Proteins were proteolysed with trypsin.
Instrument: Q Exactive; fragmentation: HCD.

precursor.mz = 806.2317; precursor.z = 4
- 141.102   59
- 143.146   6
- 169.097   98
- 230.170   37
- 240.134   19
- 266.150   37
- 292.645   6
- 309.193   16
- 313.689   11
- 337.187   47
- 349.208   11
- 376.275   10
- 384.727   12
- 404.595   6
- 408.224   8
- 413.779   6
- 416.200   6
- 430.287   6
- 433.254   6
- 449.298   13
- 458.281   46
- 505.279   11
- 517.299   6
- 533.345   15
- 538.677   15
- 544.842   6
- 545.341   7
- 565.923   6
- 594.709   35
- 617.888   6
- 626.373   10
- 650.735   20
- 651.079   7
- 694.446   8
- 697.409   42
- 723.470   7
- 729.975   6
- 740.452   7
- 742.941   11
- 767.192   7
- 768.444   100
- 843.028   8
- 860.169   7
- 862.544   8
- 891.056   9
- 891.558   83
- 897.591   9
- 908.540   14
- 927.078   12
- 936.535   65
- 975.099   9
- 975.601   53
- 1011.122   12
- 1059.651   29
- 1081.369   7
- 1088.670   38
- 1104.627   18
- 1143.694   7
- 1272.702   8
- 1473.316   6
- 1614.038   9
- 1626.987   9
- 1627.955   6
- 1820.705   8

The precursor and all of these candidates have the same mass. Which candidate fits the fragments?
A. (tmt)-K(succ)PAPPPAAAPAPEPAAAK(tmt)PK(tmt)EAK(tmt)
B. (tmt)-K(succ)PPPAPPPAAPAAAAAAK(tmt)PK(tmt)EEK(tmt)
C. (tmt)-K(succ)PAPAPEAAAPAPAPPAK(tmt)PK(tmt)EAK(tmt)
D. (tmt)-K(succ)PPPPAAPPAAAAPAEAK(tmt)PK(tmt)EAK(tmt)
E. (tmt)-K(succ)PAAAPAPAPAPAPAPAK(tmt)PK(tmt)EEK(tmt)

(tmt)-K(succ)PAAAPAPAPAPAPAPAK(tmt)PK(tmt)EEK(tmt), labeled E.

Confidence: strong, 90%
Annotation:
internal PA-CO: 141.102
internal PA: 169.097
whole tag: 230.170
internal PAA: 240.134
internal PAP: 266.150
b3++: 313.689
internal APAP: 337.187
b4++: 349.208
y1: 376.275
b5++: 384.727
internal PAAAP: 408.224
a1: 430.287
b6++: 433.254
b1: 458.281
internal PAPAPA: 505.279
b8++: 517.299
y8+++: 538.677
y5++: 544.842
y5++ isotope: 545.341
y10+++: 594.709
b3: 626.373
y12+++: 650.735
y12+++ isotope: 651.079
internal PAPAK(tmt): 694.446
b4: 697.409
y6++: 723.470
a5: 740.452
b5: 768.444
y9++: 843.028
y10++: 891.558
a7: 908.540
y11++: 927.078
b7: 936.535
y12++: 975.601
y13++: 1011.122
y14++: 1059.651
y5: 1088.670
b9: 1104.627
y16++: 1143.694